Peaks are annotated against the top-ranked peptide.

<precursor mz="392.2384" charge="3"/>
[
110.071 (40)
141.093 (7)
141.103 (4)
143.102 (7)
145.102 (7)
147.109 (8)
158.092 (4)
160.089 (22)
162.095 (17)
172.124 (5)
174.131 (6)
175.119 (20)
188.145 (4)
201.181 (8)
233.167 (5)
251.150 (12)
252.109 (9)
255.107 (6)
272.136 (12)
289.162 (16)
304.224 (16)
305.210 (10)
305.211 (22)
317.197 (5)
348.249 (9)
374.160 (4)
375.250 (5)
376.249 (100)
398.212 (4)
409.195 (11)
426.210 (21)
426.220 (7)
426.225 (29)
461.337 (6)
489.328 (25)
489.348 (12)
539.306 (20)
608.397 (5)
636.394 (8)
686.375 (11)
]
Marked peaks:
  110.071 Imm-H
  158.092 y_1-NH3
  175.119 y_1
  251.150 LH internal
  252.109 HN internal
  272.136 y_2-NH3
  289.162 y_2
  305.211 whole tag
  348.249 a_1
  376.249 b_1
  409.195 y_3-NH3
  426.220 y_3
  461.337 a_2
  489.328 b_2
  539.306 y_4
  608.397 a_3
  636.394 b_3
  686.375 y_5
Match: [+304.2054]-ALFLHNR (very strong)
Elemental formula: C47[13C]7H87N16[15N]O12
Precursor error: +0.7 ppm
Bond coverage: 6 of 6
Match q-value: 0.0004
Taxon: Mus musculus
Measured neutral mass: 1173.693 Da

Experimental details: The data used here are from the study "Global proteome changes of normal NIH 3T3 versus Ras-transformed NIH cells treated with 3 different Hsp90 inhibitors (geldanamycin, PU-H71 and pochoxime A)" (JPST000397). Organism(s): Mus musculus. The sample: material: cultured fibroblast cells; time: 24 h treatment; medium: DMEM with 10% fetal bovine serum; mixed in run: normal NIH-3T3 and Ras-transformed NIH-3T3 cells treated with vehicle (DMSO), geldanamycin, PU-H71 or pochoxime A. Protease for the digest: trypsin. Data were collected on TripleTOF 5600.